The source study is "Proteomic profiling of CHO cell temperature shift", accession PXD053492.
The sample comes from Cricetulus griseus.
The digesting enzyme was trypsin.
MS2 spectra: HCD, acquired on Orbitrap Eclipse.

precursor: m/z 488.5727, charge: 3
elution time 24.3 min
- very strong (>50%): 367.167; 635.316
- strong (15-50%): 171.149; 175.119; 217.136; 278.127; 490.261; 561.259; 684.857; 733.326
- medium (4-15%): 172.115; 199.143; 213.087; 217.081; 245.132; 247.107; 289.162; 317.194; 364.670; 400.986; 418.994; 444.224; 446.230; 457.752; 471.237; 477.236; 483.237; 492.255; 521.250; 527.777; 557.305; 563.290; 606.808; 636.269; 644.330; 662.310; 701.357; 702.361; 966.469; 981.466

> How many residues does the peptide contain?
A total of 14 residues.

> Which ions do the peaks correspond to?
y1 +R	175.119
y3 +AA	317.194
y4 +E	446.230
y5 +D	561.259
y6 +T	662.310
b4	444.224
b5 +L	557.305
b6 +S	644.330
b7 +G	701.357

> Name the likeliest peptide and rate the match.
#1 ARSELSGTTDEAAR	secure

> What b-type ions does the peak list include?
b4, b5, b6 and b7.

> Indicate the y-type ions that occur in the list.
y1, y3, y4, y5 and y6.

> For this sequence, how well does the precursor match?
The calculated m/z equals 488.5743; accordingly, the error equals -3.4 ppm.

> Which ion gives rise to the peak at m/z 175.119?
m/z 175.119 = y1; the last residue (R), charge 1+.